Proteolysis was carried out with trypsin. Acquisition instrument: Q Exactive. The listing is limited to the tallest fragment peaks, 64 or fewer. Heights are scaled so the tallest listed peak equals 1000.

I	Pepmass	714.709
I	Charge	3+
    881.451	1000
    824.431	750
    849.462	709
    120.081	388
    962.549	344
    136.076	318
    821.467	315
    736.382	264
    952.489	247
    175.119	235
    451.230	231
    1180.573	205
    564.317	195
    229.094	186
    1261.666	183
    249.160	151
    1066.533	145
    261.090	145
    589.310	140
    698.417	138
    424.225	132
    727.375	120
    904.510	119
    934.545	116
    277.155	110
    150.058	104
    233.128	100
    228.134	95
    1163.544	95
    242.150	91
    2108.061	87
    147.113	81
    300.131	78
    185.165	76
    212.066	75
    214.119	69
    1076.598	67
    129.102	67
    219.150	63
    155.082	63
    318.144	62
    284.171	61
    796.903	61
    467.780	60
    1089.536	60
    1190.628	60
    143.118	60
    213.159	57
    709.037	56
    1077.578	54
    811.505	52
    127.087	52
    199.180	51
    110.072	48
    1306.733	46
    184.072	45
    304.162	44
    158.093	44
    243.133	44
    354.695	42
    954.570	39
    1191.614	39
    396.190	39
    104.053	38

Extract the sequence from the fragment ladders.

The neutral mass calculated from the precursor m/z 714.709 and charge 3+ is 2141.105 Da.

y series, C-terminal residue first, counted from water plus a proton (19.018):
y1 175.119: +156.101 = R
y2 304.162: +129.043 = E
y3 451.230: +147.068 = F
y4 564.317: +113.087 = L/I
y5 727.375: +163.058 = Y
y6 824.431: +97.056 = P
y7 881.451: +57.020 = G
y8 952.489: +71.038 = A
y9 1066.533: +114.044 = N
y10 1180.573: +114.040 = N
MH+ - last y ion: 961.54 = a gap that this step does not resolve

b-ion ladder, read starting at the N-terminus, from a single proton (1.007):
b(n) 589.310: +588.303 = a gap that this step does not resolve
b(n) 736.382: +147.072 = F
b(n) 849.462: +113.080 = L/I
b(n) 962.549: +113.087 = L/I
b(n) 1076.598: +114.049 = N
b(n) 1190.628: +114.030 = N
b(n) 1261.666: +71.038 = A

That gives <588.303>FLLNNAGPYLFER; these steps do not settle the rest. Read L as L or I.

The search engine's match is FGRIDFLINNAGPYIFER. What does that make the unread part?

588.303 Da is FGRID, whose residues add up to 588.302.
Total: 2141.106 Da calculated, 2141.105 Da from the precursor.

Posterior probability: 99%
Labelled peaks: 881.451 is y7+ | 824.431 is y6+ | 849.462 is b7+ | 120.081 is imm. F | 962.549 is b8+ | 136.076 is imm. Y | 821.467 is a7+ | 736.382 is b6+ | 952.489 is y8+ | 175.119 is y1+ | 451.230 is y3+ | 1180.573 is y10+ | 564.317 is y4+ | 229.094 is NN internal | 1261.666 is b11+ | 249.160 is YI-CO internal | 1066.533 is y9+ | 589.310 is b5+ | 424.225 is YIF internal | 727.375 is y5+ | 934.545 is a8+ | 277.155 is YI internal | 228.134 is IN internal | 1163.544 is y10-NH3+ | 300.131 is NNA internal | 1076.598 is b9+ | 155.082 is GP internal | 318.144 is GPY internal | 1190.628 is b10+ | 709.037 is parent-NH3+++ | 127.087 is GP-CO internal | 304.162 is y2+ | 158.093 is y1-NH3+